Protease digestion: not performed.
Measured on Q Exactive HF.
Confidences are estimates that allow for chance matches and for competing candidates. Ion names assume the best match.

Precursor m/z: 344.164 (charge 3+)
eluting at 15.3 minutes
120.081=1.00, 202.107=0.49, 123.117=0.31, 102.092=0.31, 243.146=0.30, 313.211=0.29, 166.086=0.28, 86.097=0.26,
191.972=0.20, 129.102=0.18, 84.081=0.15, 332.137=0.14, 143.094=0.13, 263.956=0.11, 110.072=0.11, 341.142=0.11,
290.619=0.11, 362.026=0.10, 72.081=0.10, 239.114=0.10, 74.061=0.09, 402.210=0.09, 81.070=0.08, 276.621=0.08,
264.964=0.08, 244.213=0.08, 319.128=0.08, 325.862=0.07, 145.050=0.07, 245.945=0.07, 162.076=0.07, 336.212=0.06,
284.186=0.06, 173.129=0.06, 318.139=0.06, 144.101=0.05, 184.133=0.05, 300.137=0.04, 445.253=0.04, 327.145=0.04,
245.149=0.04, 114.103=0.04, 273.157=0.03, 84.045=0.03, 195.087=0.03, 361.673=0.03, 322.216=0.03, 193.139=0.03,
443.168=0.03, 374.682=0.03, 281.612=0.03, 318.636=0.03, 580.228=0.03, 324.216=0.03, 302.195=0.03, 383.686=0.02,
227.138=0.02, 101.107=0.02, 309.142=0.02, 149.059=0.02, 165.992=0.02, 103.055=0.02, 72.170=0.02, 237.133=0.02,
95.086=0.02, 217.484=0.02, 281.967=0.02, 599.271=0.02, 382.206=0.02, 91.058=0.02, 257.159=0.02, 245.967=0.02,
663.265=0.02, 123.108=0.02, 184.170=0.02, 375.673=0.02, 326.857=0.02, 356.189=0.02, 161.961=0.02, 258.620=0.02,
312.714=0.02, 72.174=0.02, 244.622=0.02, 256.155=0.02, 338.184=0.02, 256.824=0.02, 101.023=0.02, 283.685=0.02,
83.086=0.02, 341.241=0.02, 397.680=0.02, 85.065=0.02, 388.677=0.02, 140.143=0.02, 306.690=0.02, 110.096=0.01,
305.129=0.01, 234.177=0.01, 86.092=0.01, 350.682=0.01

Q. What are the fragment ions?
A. 166.086 [y1 +F], 239.114 [b2 +TH], 443.168 [b4 +GM[Oxidation]], 580.228 [b5 +H], 290.619 [b5(2+)], 341.142 [b6(2+) +T], 397.680 [b7(2+) +L], 281.612 [b5-18(2+)], 663.265 [b6-18], 332.137 [b6-18(2+)], 388.677 [b7-18(2+)], 74.061 [a1], 86.097 [L/I immonium], 110.072 [H immonium], 120.081 [F immonium]

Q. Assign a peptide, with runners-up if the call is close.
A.
#1 THGM[Oxidation]HTLAF | 98%

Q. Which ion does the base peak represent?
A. The signal at m/z 120.081 corresponds to F immonium, namely the immonium ion of phenylalanine.